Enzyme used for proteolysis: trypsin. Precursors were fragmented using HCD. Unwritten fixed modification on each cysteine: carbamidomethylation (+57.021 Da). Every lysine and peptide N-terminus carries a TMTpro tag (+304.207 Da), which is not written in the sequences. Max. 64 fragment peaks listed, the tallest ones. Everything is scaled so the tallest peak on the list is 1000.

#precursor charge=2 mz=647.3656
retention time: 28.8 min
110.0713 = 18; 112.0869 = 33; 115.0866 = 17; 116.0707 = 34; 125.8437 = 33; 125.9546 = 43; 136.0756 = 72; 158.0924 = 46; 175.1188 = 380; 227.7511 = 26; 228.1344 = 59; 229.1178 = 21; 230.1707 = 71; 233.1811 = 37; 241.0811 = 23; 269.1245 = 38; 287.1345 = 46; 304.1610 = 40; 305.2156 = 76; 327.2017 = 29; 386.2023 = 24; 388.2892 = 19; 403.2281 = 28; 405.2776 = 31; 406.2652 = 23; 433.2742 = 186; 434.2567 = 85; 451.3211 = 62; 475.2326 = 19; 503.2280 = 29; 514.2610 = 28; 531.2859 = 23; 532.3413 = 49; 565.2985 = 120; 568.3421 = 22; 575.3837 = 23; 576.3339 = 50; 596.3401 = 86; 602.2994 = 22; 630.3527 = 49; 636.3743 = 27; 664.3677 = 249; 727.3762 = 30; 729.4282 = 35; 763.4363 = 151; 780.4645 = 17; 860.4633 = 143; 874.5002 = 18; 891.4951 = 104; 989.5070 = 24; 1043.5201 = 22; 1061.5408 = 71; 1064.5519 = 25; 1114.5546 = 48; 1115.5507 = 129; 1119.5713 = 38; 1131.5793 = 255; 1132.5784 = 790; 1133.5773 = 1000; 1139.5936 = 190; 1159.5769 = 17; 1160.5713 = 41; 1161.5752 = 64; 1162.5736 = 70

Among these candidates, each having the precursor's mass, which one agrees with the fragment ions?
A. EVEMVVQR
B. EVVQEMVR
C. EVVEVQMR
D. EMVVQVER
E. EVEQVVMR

D, namely EMVVQVER. The matched b and y ions number 3 for A, 3 for B, 3 for C, 12 for D and 3 for E.

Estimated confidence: good
Fragment ions: y1 (175.1188), b3 (664.3677), b4 (763.4363), y7 (860.4633), b2 (565.2985), b5 (891.4951), b1 (434.2567), tag ion (305.2156), y5 (630.3527), y1-NH3 (158.0924), y2-NH3 (287.1345), y2 (304.1610), y6 (729.4282), immonium R-NH3 (112.0869), internal VVQ (327.2017), y3 (403.2281), y4-NH3 (514.2610), a3 (636.3743), y3-NH3 (386.2023), y4 (531.2859), a1 (406.2652)